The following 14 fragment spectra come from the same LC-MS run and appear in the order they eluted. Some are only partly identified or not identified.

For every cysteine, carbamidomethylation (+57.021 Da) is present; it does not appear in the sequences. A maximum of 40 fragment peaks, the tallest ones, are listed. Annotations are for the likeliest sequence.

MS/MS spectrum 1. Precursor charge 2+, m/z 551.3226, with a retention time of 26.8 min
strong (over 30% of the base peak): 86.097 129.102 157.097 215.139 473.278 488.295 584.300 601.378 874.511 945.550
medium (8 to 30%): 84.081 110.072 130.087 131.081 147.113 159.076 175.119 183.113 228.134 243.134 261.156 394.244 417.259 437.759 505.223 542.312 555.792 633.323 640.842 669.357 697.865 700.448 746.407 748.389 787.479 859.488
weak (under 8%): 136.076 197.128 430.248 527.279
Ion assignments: y1 +K at 147.11 | y3 +NR at 417.26 | y4 +A at 488.30 | y5 +L at 601.38 | y6 +V at 700.45 | y7 +S at 787.48 | y7^2+ at 394.24 | y8 +S at 874.51 | y8^2+ at 437.76 | y9 +A at 945.55 | y9^2+ at 473.28 | b2 +GV at 157.10 | b3 +A at 228.13 | y1-17 at 130.09 | a2 at 129.10 | parent-18^2+ at 542.31 | internal-AS-28 at 131.08 | internal-AS at 159.08 | K-17 immonium at 84.08 | L/I immonium at 86.10
Proposed peptide: GVASSVLANRK (99%)
Monoisotopic mass: 1100.6302 Da | Precursor mass error: +0.4 ppm | Taxon: Ectocarpus siliculosus | Neutral mass: 1100.631 Da

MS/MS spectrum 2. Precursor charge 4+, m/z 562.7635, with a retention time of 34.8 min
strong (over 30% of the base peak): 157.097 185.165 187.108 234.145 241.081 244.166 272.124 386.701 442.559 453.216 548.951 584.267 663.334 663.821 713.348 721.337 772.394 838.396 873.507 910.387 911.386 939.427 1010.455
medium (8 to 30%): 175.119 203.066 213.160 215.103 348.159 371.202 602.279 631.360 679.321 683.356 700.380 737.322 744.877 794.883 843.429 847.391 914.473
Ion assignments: y1 +R at 175.12 | y7 at 772.39 | y7^2+ at 386.70 | y8 +A at 843.43 | y9 +A at 914.47 | y12^2+ +M(+15.99)QH at 663.82 | y13^2+ +V at 713.35 | y14^2+ +Y at 794.88 | y15^2+ +S at 838.40 | y17^2+ +SD at 939.43 | b2 +GV at 157.10 | b3 +D at 272.12
Proposed peptide: GVDVSDSYVM(+15.99)QHAAPGGEKER (99%)
Monoisotopic mass: 2247.0226 Da | Precursor mass error: +1.0 ppm | Taxon: Ectocarpus siliculosus | Neutral mass: 2247.025 Da

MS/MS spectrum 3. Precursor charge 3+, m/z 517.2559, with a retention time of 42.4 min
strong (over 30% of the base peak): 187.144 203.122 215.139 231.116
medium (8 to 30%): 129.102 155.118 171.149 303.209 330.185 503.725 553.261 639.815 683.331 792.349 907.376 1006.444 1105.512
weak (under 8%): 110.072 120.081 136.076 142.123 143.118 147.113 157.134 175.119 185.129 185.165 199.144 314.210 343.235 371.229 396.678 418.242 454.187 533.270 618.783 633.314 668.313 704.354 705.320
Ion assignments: y1 +K at 147.11 | y2 +R at 303.21 | y3 +D at 418.24 | y4 +D at 533.27 | y6 +GD at 705.32 | y7 +S at 792.35 | y7^2+ at 396.68 | y8 +D at 907.38 | y8^2+ at 454.19 | y9 +V at 1006.44 | y9^2+ at 503.73 | y10 +V at 1105.51 | y10^2+ at 553.26 | y11^2+ +M at 618.78 | y12^2+ +V at 668.31 | b2 +TI at 215.14 | b3 +V at 314.21 | y1-18 at 129.10 | a2 at 187.14 | internal-VV-28 at 171.15 | internal-VV at 199.14 | internal-VM-28 at 203.12 | internal-VM at 231.12 | internal-VMV at 330.19
Proposed peptide: TIVMVVDSGDDDRK (99%)
Monoisotopic mass: 1548.7454 Da | Precursor mass error: +0.3 ppm | Taxon: Ectocarpus siliculosus | Neutral mass: 1548.746 Da

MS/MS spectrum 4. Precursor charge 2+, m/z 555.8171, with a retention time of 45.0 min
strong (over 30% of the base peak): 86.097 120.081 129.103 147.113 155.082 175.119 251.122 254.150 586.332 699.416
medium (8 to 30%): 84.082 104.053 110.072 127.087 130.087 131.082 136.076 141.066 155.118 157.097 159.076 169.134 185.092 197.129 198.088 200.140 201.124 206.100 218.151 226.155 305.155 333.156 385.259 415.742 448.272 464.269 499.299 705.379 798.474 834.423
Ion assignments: y1 +R at 175.12 | y3 +PI at 385.26 | y4 +N at 499.30 | y5 +S at 586.33 | y6 +I at 699.42 | y8^2+ +PV at 448.27 | b2 +GT at 159.08 | b2-18 at 141.07 | b3-18 at 198.09 | a2 at 131.08 | internal-GPV at 254.15 | L/I immonium at 86.10
Proposed peptide: GTGPVISNPIR (99%)
Monoisotopic mass: 1109.6193 Da | Precursor mass error: +0.3 ppm | Taxon: Ectocarpus siliculosus | Neutral mass: 1109.620 Da

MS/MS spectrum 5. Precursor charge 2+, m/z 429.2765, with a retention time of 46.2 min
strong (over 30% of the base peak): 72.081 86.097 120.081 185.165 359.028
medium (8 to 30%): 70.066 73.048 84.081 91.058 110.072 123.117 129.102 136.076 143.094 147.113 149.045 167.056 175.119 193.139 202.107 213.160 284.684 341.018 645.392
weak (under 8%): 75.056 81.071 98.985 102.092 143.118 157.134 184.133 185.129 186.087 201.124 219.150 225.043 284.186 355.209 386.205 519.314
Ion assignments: y1 +K at 147.11 | y6 at 645.39 | b2 +VI at 213.16 | y1-18 at 129.10 | a2 at 185.17 | internal-GINT at 386.21 | V immonium at 72.08 | K-17 immonium at 84.08 | L/I immonium at 86.10
Proposed peptide: VIGINTLK (90%)
Monoisotopic mass: 856.5382 Da | Precursor mass error: +0.3 ppm | Taxon: Ectocarpus siliculosus | Neutral mass: 856.538 Da

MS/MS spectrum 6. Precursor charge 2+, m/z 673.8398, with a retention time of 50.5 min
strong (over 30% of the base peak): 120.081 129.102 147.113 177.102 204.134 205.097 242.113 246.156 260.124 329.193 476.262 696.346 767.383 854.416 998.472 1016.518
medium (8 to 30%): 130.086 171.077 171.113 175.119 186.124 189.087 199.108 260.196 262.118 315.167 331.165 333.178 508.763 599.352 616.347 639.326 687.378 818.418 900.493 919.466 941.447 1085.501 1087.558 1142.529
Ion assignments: y1 +R at 175.12 | y2 +A at 246.16 | y6 at 616.35 | y7 +A at 687.38 | y8 +M at 818.42 | y9 +T at 919.47 | y10 +P at 1016.52 | y10^2+ at 508.76 | y11 +A at 1087.56 | b2 +ST at 189.09 | b3 +A at 260.12 | b4 +A at 331.17 | b2-18 at 171.08 | b3-18 at 242.11
Proposed peptide: STAAPTMAAALDAR (99%)
Monoisotopic mass: 1345.6660 Da | Precursor mass error: -0.7 ppm | Taxon: Ectocarpus siliculosus | Neutral mass: 1345.665 Da
Likely also present: GFGSGSSAGYFPGR [z=2] - b2 at 205.10 | b3 at 262.12 | y3 at 329.19 | y4 at 476.26 | y5 at 639.33 | y6 at 696.35 | y7 at 767.38 | y8 at 854.42 | y9 at 941.45 | y10 at 998.47 | y11 at 1085.50 | y12 at 1142.53

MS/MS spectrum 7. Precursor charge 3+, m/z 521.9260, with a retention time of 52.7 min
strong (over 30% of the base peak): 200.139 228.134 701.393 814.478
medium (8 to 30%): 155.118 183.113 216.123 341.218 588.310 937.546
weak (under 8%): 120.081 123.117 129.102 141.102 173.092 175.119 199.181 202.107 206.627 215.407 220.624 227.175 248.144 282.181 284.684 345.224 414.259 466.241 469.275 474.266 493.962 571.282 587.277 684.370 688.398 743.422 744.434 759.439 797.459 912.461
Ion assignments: -
Proposed peptide: unidentified
Neutral mass: 1562.756 Da

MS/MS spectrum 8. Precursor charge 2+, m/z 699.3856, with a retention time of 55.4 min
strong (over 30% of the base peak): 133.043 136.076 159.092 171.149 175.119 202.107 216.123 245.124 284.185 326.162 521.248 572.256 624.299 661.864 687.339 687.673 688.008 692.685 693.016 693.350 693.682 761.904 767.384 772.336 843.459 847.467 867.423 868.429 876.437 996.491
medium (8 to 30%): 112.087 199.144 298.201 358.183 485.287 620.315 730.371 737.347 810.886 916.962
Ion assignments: y7 at 730.37 | y8 +L at 843.46 | b2 +VV at 199.14 | a2 at 171.15
Proposed peptide: VVENILSNPADVK (90%)
Monoisotopic mass: 1396.7562 Da | Precursor mass error: +0.3 ppm | Taxon: Ectocarpus siliculosus | Neutral mass: 1396.757 Da

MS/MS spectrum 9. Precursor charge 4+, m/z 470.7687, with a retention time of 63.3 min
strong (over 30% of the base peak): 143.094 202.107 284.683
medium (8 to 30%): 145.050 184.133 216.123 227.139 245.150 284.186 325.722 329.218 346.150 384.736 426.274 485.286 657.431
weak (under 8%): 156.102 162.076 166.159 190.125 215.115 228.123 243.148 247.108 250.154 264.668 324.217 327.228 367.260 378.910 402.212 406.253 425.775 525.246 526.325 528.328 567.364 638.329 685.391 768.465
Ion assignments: y6 at 657.43 | y6^2+ at 329.22 | b4-18 at 525.25 | b5-18 at 638.33
Proposed peptide: EYLHLPEEIVPATLKK (60%)
Neutral mass: 1879.046 Da

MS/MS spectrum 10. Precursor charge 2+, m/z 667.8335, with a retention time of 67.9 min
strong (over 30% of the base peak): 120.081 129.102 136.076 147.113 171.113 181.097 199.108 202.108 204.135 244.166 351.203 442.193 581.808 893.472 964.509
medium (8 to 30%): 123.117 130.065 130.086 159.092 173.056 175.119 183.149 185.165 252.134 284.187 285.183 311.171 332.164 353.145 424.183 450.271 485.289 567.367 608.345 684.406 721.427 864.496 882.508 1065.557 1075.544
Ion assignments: y1 +K at 147.11 | y2 +G at 204.14 | y3 +F at 351.20 | y4 +V at 450.27 | y6 +SA at 608.35 | y7 +L at 721.43 | y9 +GD at 893.47 | y10 +A at 964.51 | y11 +T at 1065.56 | y12^2+ +P at 581.81 | b2 +GD at 173.06 | b5 +PTA at 442.19 | y1-18 at 129.10 | y1-17 at 130.09 | b4-18 at 353.15 | b5-18 at 424.18 | internal-AV at 171.11 | internal-PT-18 at 181.10 | internal-PT at 199.11 | F immonium at 120.08
Proposed peptide: GDPTAGDLSAVFGK (99%)
Monoisotopic mass: 1333.6514 Da | Precursor mass error: +0.8 ppm | Taxon: Ectocarpus siliculosus | Neutral mass: 1333.652 Da

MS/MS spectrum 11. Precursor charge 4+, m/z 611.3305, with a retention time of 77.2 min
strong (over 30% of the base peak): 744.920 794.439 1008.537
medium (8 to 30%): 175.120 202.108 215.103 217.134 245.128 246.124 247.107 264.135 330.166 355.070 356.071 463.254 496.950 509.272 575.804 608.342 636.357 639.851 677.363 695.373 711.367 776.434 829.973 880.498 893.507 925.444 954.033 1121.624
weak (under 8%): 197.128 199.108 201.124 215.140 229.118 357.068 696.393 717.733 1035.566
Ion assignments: y1 +R at 175.12 | y9^2+ at 575.80 | y10^2+ +K at 639.85 | y11^2+ +L at 696.39 | y12^2+ +P at 744.92 | y12^3+ at 496.95 | y14^2+ +GL at 829.97 | y15^2+ +T at 880.50 | y16^2+ +F at 954.03 | y16^3+ at 636.36 | y18^3+ +PF at 717.73 | a2 at 264.14
Proposed peptide: QYPFFTGLPLKPYFDRPTVR (99%)
Monoisotopic mass: 2441.2896 Da | Precursor mass error: +1.4 ppm | Taxon: Ectocarpus siliculosus | Neutral mass: 2441.293 Da

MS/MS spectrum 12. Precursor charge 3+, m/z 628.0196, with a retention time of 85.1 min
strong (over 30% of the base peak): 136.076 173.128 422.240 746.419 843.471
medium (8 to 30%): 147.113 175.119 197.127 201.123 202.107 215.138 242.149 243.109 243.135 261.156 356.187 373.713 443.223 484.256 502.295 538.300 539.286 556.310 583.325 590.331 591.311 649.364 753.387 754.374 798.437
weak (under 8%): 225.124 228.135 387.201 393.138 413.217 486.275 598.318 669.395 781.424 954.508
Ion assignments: y1 +K at 147.11 | y2 +N at 261.16 | y5 +AAV at 502.30 | y6 +F at 649.36 | y7 +P at 746.42 | y7^2+ at 373.71 | y8 +P at 843.47 | y8^2+ at 422.24 | y9^2+ +Q at 486.28 | b2 +SI at 201.12 | b4 +QN at 443.22 | b5 +I at 556.31 | b6 +I at 669.40 | b7 +E at 798.44 | y5-17^2+ at 243.14 | y9-17 at 954.51 | b5-18 at 538.30 | b5-17 at 539.29 | a2 at 173.13 | internal-NI at 228.14 | internal-IQ at 242.15 | internal-QN at 243.11 | internal-PFAA at 387.20 | internal-PPFA at 413.22 | internal-PPFAA at 484.26 | internal-PPFAAV at 583.33
Proposed peptide: SIQNIIELQPPFAAVNK (99%)
Monoisotopic mass: 1881.0360 Da | Precursor mass error: +0.5 ppm | Taxon: Ectocarpus siliculosus | Neutral mass: 1881.037 Da

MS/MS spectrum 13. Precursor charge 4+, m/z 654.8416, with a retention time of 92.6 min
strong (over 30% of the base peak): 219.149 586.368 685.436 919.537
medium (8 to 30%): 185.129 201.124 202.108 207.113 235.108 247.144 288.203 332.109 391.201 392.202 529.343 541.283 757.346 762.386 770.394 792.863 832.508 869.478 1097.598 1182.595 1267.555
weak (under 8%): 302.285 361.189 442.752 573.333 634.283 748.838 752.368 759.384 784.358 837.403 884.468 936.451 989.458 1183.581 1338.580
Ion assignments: y2 +LR at 288.20 | y4 +QL at 529.34 | y5 +G at 586.37 | y6 +V at 685.44 | y7 +F at 832.51 | y8 +S at 919.54 | b2 +FV at 247.14 | b3 +N at 361.19 | b10 at 1182.60 | b13^2+ +SED at 757.35 | b14^2+ +A at 792.86 | b13-17^2+ at 748.84 | b14-17^2+ at 784.36 | a2 at 219.15 | internal-AI at 185.13 | internal-IS at 201.12 | internal-SF-28 at 207.11 | internal-SF at 235.11 | internal-SED at 332.11 | internal-SFVG at 391.20
Proposed peptide: FVNTENQHLVSEDAISFVGQLLR (99%)
Monoisotopic mass: 2615.3344 Da | Precursor mass error: +1.1 ppm | Taxon: Ectocarpus siliculosus | Neutral mass: 2615.337 Da

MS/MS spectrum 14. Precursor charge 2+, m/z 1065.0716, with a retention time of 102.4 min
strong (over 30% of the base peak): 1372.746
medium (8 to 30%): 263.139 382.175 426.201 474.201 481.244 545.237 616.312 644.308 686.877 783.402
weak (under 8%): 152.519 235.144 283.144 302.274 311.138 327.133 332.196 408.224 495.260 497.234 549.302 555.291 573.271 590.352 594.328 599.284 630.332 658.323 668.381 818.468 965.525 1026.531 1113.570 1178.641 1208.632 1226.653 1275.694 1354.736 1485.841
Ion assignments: y6 at 590.35 | y8 +LD at 818.47 | y9 +F at 965.53 | y11 +NV at 1178.64 | y12 +P at 1275.69 | y13 +P at 1372.75 | y13^2+ at 686.88 | y14 +I at 1485.84 | b2 +VY at 263.14 | b3 +Y at 426.20 | b4 +F at 573.27 | b5 +A at 644.31 | y13-18 at 1354.74 | a2 at 235.14 | a5 at 616.31 | internal-YF-28 at 283.14 | internal-YF at 311.14 | internal-YY at 327.13 | internal-FAI at 332.20 | internal-YFA at 382.18 | internal-PPNV at 408.22 | internal-YYF at 474.20 | internal-YFAI at 495.26 | internal-YYFA at 545.24 | internal-PPNVF at 555.29 | internal-PPNVFL at 668.38
Proposed peptide: VYYFAIPPNVFLDTAASIK (99%)
Monoisotopic mass: 2128.1245 Da | Precursor mass error: +2.0 ppm | Taxon: Ectocarpus siliculosus | Neutral mass: 2128.129 Da

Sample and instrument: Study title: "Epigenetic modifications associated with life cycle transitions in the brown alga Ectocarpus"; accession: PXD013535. Material from Ectocarpus siliculosus was analysed. The sample: strain: Ec32; material: histones from isolated nuclei; extract: acid-extracted histones, SDS-PAGE gel band, protease digest. The enzyme used for digestion was trypsin. The measurements used Q Exactive HF-X as the mass spectrometer and HCD for fragmentation.